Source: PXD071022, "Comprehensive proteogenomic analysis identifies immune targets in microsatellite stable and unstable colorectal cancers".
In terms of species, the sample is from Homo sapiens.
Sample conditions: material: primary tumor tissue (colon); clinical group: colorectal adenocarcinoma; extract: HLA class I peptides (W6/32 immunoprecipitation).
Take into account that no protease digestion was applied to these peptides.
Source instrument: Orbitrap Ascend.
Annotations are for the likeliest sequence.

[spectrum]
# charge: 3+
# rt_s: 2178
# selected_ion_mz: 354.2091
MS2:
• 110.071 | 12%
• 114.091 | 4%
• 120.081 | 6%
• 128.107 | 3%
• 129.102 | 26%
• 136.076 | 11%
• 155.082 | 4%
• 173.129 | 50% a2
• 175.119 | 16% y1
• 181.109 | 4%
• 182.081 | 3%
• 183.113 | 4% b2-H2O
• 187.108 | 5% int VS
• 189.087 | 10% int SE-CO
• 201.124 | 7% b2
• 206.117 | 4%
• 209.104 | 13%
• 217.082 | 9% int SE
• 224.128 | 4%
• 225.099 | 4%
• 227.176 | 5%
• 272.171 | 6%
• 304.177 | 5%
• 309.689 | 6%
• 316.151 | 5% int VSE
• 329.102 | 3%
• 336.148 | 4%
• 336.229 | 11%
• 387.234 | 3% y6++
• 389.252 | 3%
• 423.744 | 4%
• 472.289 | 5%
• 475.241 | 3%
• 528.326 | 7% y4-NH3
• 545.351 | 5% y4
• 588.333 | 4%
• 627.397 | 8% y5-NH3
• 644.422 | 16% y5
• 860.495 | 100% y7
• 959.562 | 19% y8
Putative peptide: TVSEVLTRR [confident]
Molecular formula: C44H81N15O15
Precursor mass error: +1.7 ppm
Matched intensity: 63%
Protein match: Leucine zipper protein 1 (LUZP1, Q86V48)
Species: Homo sapiens
Residues whose order the peaks leave open: L6-R8